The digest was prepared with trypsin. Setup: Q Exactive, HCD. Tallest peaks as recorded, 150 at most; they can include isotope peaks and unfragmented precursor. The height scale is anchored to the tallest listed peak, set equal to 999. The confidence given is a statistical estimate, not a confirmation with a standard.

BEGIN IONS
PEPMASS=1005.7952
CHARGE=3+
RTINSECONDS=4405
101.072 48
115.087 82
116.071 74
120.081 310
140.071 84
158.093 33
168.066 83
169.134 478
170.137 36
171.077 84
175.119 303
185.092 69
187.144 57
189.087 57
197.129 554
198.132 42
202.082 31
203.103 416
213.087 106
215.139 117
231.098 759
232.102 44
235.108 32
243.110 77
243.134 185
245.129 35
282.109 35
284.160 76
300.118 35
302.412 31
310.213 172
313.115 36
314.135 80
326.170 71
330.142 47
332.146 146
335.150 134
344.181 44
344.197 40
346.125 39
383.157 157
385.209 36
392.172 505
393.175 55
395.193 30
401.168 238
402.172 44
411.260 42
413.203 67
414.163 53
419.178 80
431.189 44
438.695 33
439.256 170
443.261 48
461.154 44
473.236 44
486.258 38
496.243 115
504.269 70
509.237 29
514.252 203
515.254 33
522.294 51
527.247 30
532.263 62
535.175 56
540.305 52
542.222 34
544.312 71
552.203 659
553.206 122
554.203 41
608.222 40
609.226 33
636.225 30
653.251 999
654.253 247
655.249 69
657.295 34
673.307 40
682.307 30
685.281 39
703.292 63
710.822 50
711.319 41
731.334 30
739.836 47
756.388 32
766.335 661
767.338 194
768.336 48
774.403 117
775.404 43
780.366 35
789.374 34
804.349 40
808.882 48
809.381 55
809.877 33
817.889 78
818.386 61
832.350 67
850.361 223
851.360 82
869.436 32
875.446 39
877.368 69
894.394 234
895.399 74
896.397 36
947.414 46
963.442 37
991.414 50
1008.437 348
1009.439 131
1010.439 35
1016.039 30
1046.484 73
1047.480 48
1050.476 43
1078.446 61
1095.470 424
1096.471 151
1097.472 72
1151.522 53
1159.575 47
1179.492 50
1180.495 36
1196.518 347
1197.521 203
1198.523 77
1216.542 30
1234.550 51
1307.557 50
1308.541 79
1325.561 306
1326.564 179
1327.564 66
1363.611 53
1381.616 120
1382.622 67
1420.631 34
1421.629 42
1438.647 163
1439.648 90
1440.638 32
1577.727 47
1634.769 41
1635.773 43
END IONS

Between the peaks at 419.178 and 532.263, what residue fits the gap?
For a gap of 113.085, the match is leucine or isoleucine (L/I), with residue mass 113.084.

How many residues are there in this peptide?
The peptide has 25 residues.

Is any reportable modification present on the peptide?
Yes; a diglycine remnant of ubiquitin on K6, carbamidomethylation on C22 and carbamidomethylation on C24.

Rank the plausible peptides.
TETSIK[+114.0429]TEDDFPVIETSNQLTC[+57.0215]GC[+57.0215]R
Assignment confidence: secure

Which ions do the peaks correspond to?
101.072 imm(Q), 120.081 imm(F), 158.093 y1-NH3, 169.134 int. PV-CO, 170.137 int. PV-CO M+1, 171.077 int. TS-H2O, 175.119 y1, 187.144 int. LT-CO, 189.087 int. TS, 197.129 int. PV, 198.132 int. PV M+1, 202.082 int. SN, 203.103 a2, 213.087 b2-H2O, 215.139 int. LT, 231.098 b2, 232.102 b2 M+1, 243.110 int. NQ, 243.134 int. IE, 245.129 int. FP, 310.213 int. PVI, 314.135 b3-H2O, 326.170 int. IET-H2O, 330.142 int. SNQ, 332.146 b3, 335.150 y2, 344.181 int. IET, 344.197 int. FPV, 346.125 int. TED, 392.172 y3, 393.175 y3 M+1, 401.168 b4-H2O, 402.172 b4-H2O M+1, 419.178 b4, 431.189 int. TSNQ, 438.695 y7-H2O++, 439.256 int. PVIE, 443.261 int. SIK[+114.0429], 461.154 int. TEDD, 473.236 int. K[+114.0429]TE, 504.269 a5, 514.252 b5-H2O, 515.254 b5-H2O M+1, 532.263 b5, 535.175 y4-NH3, 540.305 int. PVIET, 544.312 int. TSIK[+114.0429], 552.203 y4, 553.206 y4 M+1, 636.225 y5-NH3, 653.251 y5, 654.253 y5 M+1, 682.307 b11-H2O++, 710.822 y12-H2O++, 711.319 y12-H2O++ M+1, 739.836 b12++, 756.388 b6-H2O, 766.335 y6, 767.338 y6 M+1, 768.336 y6 M+2, 774.403 b6, 775.404 b6 M+1, 780.366 b13-H2O++, 789.374 b13++, 808.882 y14-H2O++, 809.381 y14-NH3++, 809.877 y14-NH3++ M+1, 817.889 y14++, 818.386 y14++ M+1, 875.446 b7, 877.368 y7-NH3, 894.394 y7, 895.399 y7 M+1, 896.397 y7 M+2, 991.414 y8-NH3, 1008.437 y8, 1009.439 y8 M+1, 1010.439 y8 M+2, 1078.446 y9-NH3, 1095.470 y9, 1096.471 y9 M+1, 1097.472 y9 M+2, 1179.492 y10-NH3, 1180.495 y10-NH3 M+1, 1196.518 y10, 1197.521 y10 M+1, 1198.523 y10 M+2, 1216.542 b10-H2O, 1234.550 b10, 1307.557 y11-H2O, 1308.541 y11-NH3, 1325.561 y11, 1326.564 y11 M+1, 1327.564 y11 M+2, 1363.611 b11-H2O, 1381.616 b11, 1382.622 b11 M+1, 1420.631 y12-H2O, 1421.629 y12-NH3, 1438.647 y12, 1439.648 y12 M+1, 1577.727 b13, 1634.769 y14, 1635.773 y14 M+1